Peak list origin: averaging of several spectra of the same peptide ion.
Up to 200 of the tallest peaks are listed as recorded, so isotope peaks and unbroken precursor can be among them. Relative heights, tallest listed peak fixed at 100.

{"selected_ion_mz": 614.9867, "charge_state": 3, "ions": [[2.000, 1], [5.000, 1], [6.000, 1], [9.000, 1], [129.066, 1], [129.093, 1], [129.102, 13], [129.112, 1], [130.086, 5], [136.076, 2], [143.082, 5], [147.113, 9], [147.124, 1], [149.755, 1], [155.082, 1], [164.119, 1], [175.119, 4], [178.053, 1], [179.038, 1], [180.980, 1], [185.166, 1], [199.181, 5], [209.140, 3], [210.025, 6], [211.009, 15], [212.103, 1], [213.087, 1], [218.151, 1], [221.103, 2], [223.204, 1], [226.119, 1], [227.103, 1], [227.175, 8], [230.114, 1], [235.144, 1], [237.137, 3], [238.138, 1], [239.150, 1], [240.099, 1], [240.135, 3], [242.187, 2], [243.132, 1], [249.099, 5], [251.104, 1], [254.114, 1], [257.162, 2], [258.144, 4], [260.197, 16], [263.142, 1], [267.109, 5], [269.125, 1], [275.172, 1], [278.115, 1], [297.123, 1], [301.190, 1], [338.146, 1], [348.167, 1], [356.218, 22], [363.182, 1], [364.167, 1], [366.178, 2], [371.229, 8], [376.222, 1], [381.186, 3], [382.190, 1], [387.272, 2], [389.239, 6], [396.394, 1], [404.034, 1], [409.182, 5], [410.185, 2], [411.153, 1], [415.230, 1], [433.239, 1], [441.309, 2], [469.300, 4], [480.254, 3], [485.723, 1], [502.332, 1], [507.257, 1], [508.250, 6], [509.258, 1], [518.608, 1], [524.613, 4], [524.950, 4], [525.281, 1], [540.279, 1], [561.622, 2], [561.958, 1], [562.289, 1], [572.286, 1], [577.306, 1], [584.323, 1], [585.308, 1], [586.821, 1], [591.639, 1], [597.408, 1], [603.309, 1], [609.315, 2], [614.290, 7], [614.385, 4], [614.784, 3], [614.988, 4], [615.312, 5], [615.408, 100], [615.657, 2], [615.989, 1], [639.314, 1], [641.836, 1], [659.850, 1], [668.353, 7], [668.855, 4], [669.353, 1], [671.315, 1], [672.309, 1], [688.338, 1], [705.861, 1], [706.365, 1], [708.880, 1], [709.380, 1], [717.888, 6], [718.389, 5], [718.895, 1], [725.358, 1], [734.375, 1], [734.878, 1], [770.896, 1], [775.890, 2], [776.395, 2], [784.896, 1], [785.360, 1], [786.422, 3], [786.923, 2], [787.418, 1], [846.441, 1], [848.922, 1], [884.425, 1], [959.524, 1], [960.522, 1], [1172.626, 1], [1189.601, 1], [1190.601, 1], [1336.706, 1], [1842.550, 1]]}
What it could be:
- AAEHVYNVLRQEGTQK | 99%
Elemental formula: C79H127N25O26; Theoretical neutral mass: 1841.9384 Da; Intensity explained: 34%; Bonds covered: 13 of 15; Source protein: 2-methylisocitrate lyase (prpB, P77541); Protein positions: 246-261; Organism: Escherichia coli
Peak labels: y1-H2O (129.102) | imm R (129.112) | y1-NH3 (130.086) | imm Y (136.076) | b2 (143.082) | y1 (147.113) | b3-H2O (254.114) | y2-H2O (257.162) | y2-NH3 (258.144) | y2 (275.172) | AEH internal (338.146) | EHV-H2O internal (348.167) | EHV internal (366.178) | y3 (376.222) | a4 (381.186) | a4 iso1 (382.190) | b4 (409.182) | b4 iso1 (410.185) | y4-H2O (415.230) | y4 (433.239) | a5 (480.254) | b5 (508.250) | b5 iso1 (509.258) | y13³⁺ (524.613) | y13³⁺ iso1 (524.950) | y13³⁺ iso2 (525.281) | b10²⁺ (577.306) | y10²⁺ (586.821) | parent-NH3³⁺ (609.315) | parent³⁺ (614.988) | parent³⁺ iso1 (615.312) | parent³⁺ iso2 (615.657) | parent³⁺ iso3 (615.989) | y11²⁺ (668.353) | y11²⁺ iso1 (668.855) | y11²⁺ iso2 (669.353) | b6 (671.315) | b12²⁺ (705.861) | b12²⁺ iso1 (706.365) | y12-H2O²⁺ (708.880) | y12-H2O²⁺ iso1 (709.380) | y12²⁺ (717.888) | y12²⁺ iso1 (718.389) | y12²⁺ iso2 (718.895) | b13-H2O²⁺ (725.358) | b13²⁺ (734.375) | b13²⁺ iso1 (734.878) | b14-H2O²⁺ (775.890) | b14-H2O²⁺ iso1 (776.395) | b14²⁺ (784.896) | b7 (785.360) | y13²⁺ (786.422) | y13²⁺ iso1 (786.923) | y13²⁺ iso2 (787.418) | y7 (846.441) | b15²⁺ (848.922) | b8 (884.425) | y8 (959.524) | y8 iso1 (960.522) | y10 (1172.626)

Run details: The sample under study is from Escherichia coli. The technique used to fragment the peptides was HCD.